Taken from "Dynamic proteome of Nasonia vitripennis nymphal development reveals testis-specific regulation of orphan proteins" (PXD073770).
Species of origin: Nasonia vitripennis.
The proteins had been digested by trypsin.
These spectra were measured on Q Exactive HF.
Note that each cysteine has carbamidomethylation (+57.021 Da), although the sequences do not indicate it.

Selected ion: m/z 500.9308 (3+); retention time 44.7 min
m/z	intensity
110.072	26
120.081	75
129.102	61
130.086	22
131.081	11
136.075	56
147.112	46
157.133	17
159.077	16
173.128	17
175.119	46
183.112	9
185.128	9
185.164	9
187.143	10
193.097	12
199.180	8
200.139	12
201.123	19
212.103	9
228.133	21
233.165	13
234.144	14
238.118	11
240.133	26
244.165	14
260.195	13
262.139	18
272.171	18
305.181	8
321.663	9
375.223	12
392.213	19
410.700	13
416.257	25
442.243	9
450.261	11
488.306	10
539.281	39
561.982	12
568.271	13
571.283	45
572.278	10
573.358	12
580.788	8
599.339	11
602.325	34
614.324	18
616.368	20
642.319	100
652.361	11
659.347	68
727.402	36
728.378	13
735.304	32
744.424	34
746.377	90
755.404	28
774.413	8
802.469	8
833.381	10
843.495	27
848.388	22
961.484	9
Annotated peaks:
642.319,b6
746.377,y7
659.347,y6
175.119,y1
571.283,b5
602.325,y5
755.404,b7
416.257,y3
614.324,a6
321.663,b6^2+
442.243,b4
Call: DRGIEALSGGELQR (very high)
Mods: none | Chemical formula: C61H105N21O23 | Calculated monoisotopic mass: 1499.7692 Da | Precursor error: +0.9 ppm | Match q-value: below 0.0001 | From protein: ATP-binding cassette sub-family E member 1 (100124231, A0A7M7H9Z0) | Position in protein: 219-232 | Protein's organism: Nasonia vitripennis | Precursor neutral mass: 1499.771 Da